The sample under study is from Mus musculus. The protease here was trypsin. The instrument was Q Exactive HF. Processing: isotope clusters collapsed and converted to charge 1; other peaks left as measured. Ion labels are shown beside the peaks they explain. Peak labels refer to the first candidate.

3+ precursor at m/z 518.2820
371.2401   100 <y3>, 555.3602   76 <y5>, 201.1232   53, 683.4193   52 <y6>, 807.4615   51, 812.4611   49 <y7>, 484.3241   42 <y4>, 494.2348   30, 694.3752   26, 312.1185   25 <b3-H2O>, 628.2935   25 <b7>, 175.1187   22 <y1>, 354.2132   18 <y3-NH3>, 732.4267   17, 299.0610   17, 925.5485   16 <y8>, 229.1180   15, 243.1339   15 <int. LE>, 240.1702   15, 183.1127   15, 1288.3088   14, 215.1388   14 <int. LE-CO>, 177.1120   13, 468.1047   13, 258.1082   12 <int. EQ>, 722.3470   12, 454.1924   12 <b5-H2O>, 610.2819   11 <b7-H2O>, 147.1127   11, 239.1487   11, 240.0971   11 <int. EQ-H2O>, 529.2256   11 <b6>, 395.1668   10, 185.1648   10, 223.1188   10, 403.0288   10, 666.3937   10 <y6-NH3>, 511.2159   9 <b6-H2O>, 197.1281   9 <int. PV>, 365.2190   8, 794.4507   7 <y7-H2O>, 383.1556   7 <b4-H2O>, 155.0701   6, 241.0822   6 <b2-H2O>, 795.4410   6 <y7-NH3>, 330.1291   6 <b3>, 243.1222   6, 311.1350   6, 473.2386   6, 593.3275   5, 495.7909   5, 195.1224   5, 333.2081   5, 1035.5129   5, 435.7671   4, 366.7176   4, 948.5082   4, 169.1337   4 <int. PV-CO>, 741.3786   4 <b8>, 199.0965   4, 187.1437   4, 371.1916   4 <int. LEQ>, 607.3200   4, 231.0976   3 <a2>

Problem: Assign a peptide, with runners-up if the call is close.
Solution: EEAAAGVLEQAIPVR (99%)

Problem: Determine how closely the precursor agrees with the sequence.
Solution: Since the calculated m/z is 518.2825, the error works out to -1.0 ppm.

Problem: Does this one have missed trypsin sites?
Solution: No site was missed.

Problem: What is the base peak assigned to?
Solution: That's y3 at m/z 371.2401, in other words the last 3 residues (PVR), charge 1+.

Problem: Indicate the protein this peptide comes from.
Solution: Exosome complex component 10 (Exosc10, P56960), residues 756 to 770.